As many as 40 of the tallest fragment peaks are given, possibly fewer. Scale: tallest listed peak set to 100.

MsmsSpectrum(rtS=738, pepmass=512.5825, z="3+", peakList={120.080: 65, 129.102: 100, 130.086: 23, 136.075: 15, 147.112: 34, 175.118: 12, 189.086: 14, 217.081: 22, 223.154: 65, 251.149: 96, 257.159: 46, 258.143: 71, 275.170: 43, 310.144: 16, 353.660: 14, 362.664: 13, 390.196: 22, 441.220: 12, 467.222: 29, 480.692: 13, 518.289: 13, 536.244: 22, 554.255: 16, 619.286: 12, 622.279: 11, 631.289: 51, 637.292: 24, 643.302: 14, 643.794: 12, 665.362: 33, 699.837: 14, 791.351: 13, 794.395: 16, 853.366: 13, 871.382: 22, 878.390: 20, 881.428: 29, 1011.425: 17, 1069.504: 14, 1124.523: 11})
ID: HLSESTSEFKDQK
Confidence: 0.99
PTMs: none | Formula: C65H102N18O25 | Monoisotopic mass: 1534.7264 Da | Precursor error: -0.4 ppm | Intensity explained: 86% | Bond coverage: 11 of 12 | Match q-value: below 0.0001 | Source protein: UBA domain-containing protein (CELE_F49C12.9, P90879) | Protein's organism: Caenorhabditis elegans | Observed mass: 1534.726 Da | Order not fixed by the main ion series: S3-E4
Assigned peaks:
120.080	Imm-F
129.102	y(1)-H2O
130.086	y(1)-NH3
147.112	y(1)
189.086	int ST
217.081	int SE
223.154	a(2)
251.149	b(2)
257.159	y(2)-H2O
258.143	y(2)-NH3
275.170	y(2)
362.664	b(7)-H2O++
390.196	y(3)
441.220	y(7)++
467.222	b(4)
518.289	y(4)
536.244	b(5)-H2O
554.255	b(5)
622.279	b(11)-H2O++
631.289	b(11)++
637.292	b(6)-H2O
643.302	y(11)++
665.362	y(5)
699.837	y(12)++
794.395	y(6)
853.366	b(8)-H2O
871.382	b(8)
881.428	y(7)
1069.504	y(9)

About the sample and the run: The sample derives from Caenorhabditis elegans. Sample details: material: embryos; treatment: heat stress (26 °C); extract: GFP-Trap immunoprecipitation. Enzyme: trypsin. Fragmentation by HCD; spectra measured on Orbitrap Exploris 480.